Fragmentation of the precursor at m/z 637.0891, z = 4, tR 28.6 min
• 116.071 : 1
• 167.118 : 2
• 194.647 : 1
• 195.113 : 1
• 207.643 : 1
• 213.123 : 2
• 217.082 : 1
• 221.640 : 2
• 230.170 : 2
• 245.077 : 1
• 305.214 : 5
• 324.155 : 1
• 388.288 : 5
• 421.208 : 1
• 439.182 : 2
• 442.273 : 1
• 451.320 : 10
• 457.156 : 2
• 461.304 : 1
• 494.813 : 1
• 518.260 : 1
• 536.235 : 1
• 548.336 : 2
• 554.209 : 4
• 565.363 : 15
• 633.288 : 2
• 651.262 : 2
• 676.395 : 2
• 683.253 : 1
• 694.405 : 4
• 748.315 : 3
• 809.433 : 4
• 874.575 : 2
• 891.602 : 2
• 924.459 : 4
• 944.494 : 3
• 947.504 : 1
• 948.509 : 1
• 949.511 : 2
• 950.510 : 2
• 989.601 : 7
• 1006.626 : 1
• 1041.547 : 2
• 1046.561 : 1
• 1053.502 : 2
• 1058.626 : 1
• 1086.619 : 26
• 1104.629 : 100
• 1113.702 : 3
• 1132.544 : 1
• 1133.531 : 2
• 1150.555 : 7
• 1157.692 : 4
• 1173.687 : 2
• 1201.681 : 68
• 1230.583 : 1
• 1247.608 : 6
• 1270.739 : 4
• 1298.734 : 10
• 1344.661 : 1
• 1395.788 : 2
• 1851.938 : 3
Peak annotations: 451.320 y1 | 565.363 y2 | 694.405 y3 | 809.433 y4 | 924.459 y5 | 1053.502 y6 | 1150.555 y7 | 1247.608 y8 | 1344.661 y9 | 442.273 b1 | 221.640 b1++ | 874.575 b2 | 989.601 b3 | 1104.629 b4 | 1201.681 b5 | 1298.734 b6 | 1395.788 b7 | 1851.938 b11 | 548.336 y2-NH3 | 676.395 y3-H2O | 1132.544 y7-H2O | 1133.531 y7-NH3 | 1230.583 y8-NH3 | 1086.619 b4-H2O | 1173.687 a5 | 1270.739 a6 | 167.118 internal PP-CO | 195.113 internal PP | 217.082 internal ED-CO | 245.077 internal ED | 324.155 internal PPE | 421.208 internal PPPE | 439.182 internal PPED | 457.156 internal PEDD | 518.260 internal PPPPE | 536.235 internal PPPED | 554.209 internal PPEDD | 633.288 internal PPPPED | 651.262 internal PPPEDD | 683.253 internal PPEDDE | 305.214 whole tag
Interpretation: (tmtpro)-HK(tmtpro)DDPPPPEDDENK(tmtpro)
Assignment confidence: secure
Next best: none
PTMs: a TMTpro tag on the N-terminus, a TMTpro tag on K2 and a TMTpro tag on K14
Formula: C92[13C]21H176N22[15N]6O37
Share of listed intensity explained: 88%
Cleavages seen: 13 of 13

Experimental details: Organism(s): Rattus norvegicus. Experimental condition: material: hippocampus; time: young adult (8 weeks old at start); tmt mix: ethanol gavage and water gavage rats; fraction: 16. Digested with trypsin. These spectra were measured on Q Exactive HF.